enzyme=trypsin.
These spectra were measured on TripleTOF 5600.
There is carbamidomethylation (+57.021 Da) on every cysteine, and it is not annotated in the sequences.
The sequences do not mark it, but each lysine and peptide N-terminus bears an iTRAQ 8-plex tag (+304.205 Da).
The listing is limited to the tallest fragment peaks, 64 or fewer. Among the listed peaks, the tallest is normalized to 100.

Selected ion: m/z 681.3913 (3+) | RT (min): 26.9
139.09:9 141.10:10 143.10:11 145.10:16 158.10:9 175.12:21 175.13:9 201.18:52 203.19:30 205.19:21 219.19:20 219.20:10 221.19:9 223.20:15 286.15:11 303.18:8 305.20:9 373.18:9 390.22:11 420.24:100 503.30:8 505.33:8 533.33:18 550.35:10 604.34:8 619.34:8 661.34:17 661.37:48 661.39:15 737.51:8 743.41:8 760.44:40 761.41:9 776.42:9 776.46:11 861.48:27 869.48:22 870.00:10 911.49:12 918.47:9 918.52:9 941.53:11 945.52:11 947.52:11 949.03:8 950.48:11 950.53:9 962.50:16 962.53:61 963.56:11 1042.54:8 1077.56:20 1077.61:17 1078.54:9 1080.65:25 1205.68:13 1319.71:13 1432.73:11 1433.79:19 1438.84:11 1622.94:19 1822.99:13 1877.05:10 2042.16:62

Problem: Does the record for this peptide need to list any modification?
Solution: No, nothing to report.

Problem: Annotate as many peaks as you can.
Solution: y1 (175.12); y2 (303.18); y3 (390.22); y4 (503.30); y5 (604.34); y6 (661.37); y7 (760.44); y8 (861.48); y9 (962.53); y10 (1077.56); y12 (1622.94); b1 (420.24); b2 (533.33); b4 (1080.65); b8 (1438.84); y1-NH3 (158.10); y2-NH3 (286.15); y3-NH3 (373.18); y7-NH3 (743.41); y9-NH3 (945.52); a2 (505.33)

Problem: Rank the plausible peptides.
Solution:
1) DIKDTTVGTLSQR	0.99

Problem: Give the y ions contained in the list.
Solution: y1, y2, y3, y4, y5, y6, y7, y8, y9, y10 and y12.